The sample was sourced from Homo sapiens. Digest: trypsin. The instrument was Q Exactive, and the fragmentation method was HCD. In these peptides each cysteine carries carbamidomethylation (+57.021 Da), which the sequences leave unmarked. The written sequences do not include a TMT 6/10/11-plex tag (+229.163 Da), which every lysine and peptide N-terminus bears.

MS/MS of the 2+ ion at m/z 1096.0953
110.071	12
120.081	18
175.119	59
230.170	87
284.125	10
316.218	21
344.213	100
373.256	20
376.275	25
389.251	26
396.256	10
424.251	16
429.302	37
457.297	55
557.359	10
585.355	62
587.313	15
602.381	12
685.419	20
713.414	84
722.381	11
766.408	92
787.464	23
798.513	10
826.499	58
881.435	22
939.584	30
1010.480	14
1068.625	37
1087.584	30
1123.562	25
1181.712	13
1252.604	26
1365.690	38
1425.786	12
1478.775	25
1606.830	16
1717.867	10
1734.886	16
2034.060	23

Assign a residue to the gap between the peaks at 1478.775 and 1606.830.
The gap is 128.055, which matches glutamine (Q), residue mass 128.059.

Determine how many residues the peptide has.
Peptide length = 16 residues.

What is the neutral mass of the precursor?
(m/z − 1.00728) × 2 = 2190.176 Da.

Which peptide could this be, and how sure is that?
* NIQQIIEIEDTFETLR, probability 0.99

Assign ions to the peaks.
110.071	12 [unknown]
120.081	18 [immonium F]
175.119	59 [y1]
230.170	87 [whole tag]
284.125	10 [unknown]
316.218	21 [a1]
344.213	100 [b1]
373.256	20 [unknown]
376.275	25 [unknown]
389.251	26 [y3]
396.256	10 [unknown]
424.251	16 [unknown]
429.302	37 [a2]
457.297	55 [b2]
557.359	10 [a3]
585.355	62 [b3]
587.313	15 [unknown]
602.381	12 [unknown]
685.419	20 [a4]
713.414	84 [b4]
722.381	11 [unknown]
766.408	92 [y6]
787.464	23 [unknown]
798.513	10 [unknown]
826.499	58 [b5]
881.435	22 [y7]
939.584	30 [b6]
1010.480	14 [y8]
1068.625	37 [b7]
1087.584	30 [precursor-NH3²⁺]
1123.562	25 [y9]
1181.712	13 [b8]
1252.604	26 [y10]
1365.690	38 [y11]
1425.786	12 [b10]
1478.775	25 [y12]
1606.830	16 [y13]
1717.867	10 [y14-NH3]
1734.886	16 [y14]
2034.060	23 [unknown]

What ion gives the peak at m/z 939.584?
Assignment for m/z 939.584: b6, i.e. the first 6 residues (NIQQII), charge 1+.

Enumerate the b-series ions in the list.
b1, b2, b3, b4, b5, b6, b7, b8 and b10.

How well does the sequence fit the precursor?
From the calculated m/z, 1096.0940, an error of +1.2 ppm follows.

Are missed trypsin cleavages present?
No site was missed.